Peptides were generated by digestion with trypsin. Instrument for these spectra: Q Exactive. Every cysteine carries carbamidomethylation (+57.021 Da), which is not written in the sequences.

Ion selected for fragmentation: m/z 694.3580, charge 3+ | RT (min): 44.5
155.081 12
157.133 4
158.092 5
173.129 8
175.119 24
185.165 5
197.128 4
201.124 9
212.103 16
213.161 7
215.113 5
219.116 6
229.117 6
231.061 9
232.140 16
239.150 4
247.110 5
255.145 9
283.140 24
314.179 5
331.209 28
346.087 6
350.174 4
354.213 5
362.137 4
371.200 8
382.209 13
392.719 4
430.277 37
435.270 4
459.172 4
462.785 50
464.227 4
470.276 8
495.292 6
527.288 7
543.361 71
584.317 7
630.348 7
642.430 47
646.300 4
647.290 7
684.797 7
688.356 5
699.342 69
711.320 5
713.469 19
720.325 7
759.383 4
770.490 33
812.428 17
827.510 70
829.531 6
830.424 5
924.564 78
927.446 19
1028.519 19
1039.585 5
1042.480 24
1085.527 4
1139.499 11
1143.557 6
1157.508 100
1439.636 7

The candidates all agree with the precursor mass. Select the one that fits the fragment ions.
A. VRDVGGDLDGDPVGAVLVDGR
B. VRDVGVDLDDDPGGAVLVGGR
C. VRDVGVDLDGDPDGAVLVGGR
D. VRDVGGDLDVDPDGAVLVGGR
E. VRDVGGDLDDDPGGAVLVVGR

E: VRDVGGDLDDDPGGAVLVVGR. Compare the matched b and y ions: 11 for A, 5 for B, 5 for C, 11 for D and 26 for E.

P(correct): 99%
Assignments: 155.081: internal PG, 158.092: y1-NH3, 175.119: y1, 185.165: internal VL-CO, 201.124: internal DL-CO, 212.103: internal PGG, 213.161: internal VL, 215.113: y2-NH3, 229.117: internal DL, 231.061: internal DD, 232.140: y2, 239.150: b2-NH3, 255.145: b5-H2O^2+, 283.140: internal PGGA, 314.179: y3-NH3, 331.209: y3, 346.087: internal DDD, 350.174: b7^2+, 371.200: b3, 382.209: internal PGGAV, 430.277: y4, 459.172: internal DLDD, 462.785: y10^2+, 464.227: b9^2+, 470.276: b4, 495.292: internal PGGAVL, 527.288: b5, 543.361: y5, 584.317: b6, 642.430: y6, 647.290: b13-H2O^2+, 684.797: b14^2+, 688.356: precursor-H2O^3+, 699.342: b7, 711.320: b15-H2O^2+, 713.469: y7, 720.325: b15^2+, 770.490: y8, 812.428: b8, 827.510: y9, 924.564: y10, 927.446: b9, 1039.585: y11, 1042.480: b10, 1139.499: b11-H2O, 1157.508: b11, 1439.636: b15
Looks chimeric with: M(ox)VDPTALMNPER, charge 2, m/z 695.33; its peaks: 247.110: b2, 362.137: b3, 646.300: y5, 759.383: y6, 830.424: y7, 1028.519: y9